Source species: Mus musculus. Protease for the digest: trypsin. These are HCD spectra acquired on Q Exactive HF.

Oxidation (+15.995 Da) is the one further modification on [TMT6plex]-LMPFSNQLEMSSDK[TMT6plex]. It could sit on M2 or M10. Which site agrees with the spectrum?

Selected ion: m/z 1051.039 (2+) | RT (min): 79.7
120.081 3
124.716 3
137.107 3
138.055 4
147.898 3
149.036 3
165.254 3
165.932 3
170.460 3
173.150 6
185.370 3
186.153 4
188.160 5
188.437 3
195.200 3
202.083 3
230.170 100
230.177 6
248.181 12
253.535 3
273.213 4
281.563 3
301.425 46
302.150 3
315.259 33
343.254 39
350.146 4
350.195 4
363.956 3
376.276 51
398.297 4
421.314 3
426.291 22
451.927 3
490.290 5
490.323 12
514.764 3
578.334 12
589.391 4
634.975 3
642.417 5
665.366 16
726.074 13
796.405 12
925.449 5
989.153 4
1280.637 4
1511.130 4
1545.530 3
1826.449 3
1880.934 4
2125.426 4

The peptide is [TMT6plex]-LM[Oxidation]PFSNQLEMSSDK[TMT6plex], with the modification on M2. Checked against b2 at 490.290, y5 at 796.405 and y6 at 925.449: M2 fits, no fit for M10.

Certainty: almost certain
Identified fragments: 120.08 is immonium F, 230.17 is tag ion, 315.26 is a1, 343.25 is b1, 376.28 is y1, 426.29 is b2-CH4SO, 490.29 is b2, 578.33 is y3, 665.37 is y4, 796.41 is y5, 925.45 is y6, 1280.64 is y9